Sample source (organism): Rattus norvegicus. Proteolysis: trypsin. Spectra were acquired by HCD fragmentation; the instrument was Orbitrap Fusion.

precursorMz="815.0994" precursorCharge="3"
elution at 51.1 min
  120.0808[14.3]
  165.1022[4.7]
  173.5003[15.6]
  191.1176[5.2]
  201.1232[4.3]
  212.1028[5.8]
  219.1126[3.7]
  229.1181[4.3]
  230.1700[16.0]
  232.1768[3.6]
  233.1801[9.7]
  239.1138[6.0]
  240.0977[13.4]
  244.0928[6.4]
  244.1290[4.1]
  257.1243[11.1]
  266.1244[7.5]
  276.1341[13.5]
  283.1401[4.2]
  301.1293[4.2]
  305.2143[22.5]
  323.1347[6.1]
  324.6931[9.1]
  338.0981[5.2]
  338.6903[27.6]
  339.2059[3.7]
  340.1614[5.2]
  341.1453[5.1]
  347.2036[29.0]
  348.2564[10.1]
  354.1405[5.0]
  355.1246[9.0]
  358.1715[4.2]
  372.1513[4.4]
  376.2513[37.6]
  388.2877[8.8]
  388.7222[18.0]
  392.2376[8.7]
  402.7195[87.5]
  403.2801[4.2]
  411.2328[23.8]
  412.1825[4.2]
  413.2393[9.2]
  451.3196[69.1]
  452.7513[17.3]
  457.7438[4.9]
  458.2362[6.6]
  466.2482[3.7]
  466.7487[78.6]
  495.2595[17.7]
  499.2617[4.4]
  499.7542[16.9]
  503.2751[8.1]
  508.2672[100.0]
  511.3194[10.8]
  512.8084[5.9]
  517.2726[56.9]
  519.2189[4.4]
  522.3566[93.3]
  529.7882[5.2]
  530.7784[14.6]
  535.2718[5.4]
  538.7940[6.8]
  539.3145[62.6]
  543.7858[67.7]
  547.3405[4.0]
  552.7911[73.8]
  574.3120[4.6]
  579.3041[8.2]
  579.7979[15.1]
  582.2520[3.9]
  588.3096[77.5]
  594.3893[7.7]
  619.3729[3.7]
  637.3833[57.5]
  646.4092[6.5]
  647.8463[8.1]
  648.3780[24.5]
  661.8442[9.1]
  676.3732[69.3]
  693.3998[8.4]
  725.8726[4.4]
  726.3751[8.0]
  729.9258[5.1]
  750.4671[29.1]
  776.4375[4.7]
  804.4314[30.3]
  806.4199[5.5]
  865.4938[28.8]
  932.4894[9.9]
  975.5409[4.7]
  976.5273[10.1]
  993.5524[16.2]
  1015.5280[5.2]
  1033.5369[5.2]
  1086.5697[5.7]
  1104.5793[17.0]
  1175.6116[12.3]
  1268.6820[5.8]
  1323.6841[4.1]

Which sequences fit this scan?
[TMTpro]-AYHQQTAAFQQDLDAK[TMTpro]
Conf.: 0.99

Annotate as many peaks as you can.
120.0808 (imm(F)); 191.1176 (internal AF-CO); 201.1232 (internal DL-CO); 219.1126 (internal AF); 229.1181 (internal DL); 244.0928 (internal QD); 244.1290 (internal TAA); 257.1243 (internal QQ); 266.1244 (internal HQ); 276.1341 (internal FQ); 301.1293 (internal YH); 305.2143 (tag ion); 338.6903 (b3++); 340.1614 (internal QQT-H2O); 348.2564 (a1+); 358.1715 (internal QQT); 372.1513 (internal QQD); 376.2513 (b1+); 402.7195 (b4++); 451.3196 (y1+); 457.7438 (b5-H2O++); 458.2362 (b5-NH3++); 466.7487 (b5++); 508.2672 (b6-H2O++); 511.3194 (a2+); 517.2726 (b6++); 519.2189 (internal FQQD); 522.3566 (y2+); 539.3145 (b2+); 543.7858 (b7-H2O++); 552.7911 (b7++); 579.3041 (b8-H2O++); 579.7979 (b8-NH3++); 588.3096 (b8++); 619.3729 (y3-H2O+); 637.3833 (y3+); 648.3780 (a3+); 661.8442 (b9++); 676.3732 (b3+); 725.8726 (b10++); 750.4671 (y4+); 776.4375 (a4+); 804.4314 (b4+); 865.4938 (y5+); 932.4894 (b5+); 975.5409 (y6-H2O+); 976.5273 (y6-NH3+); 993.5524 (y6+); 1015.5280 (b6-H2O+); 1033.5369 (b6+); 1086.5697 (b7-H2O+); 1104.5793 (b7+); 1175.6116 (b8+); 1268.6820 (y8+)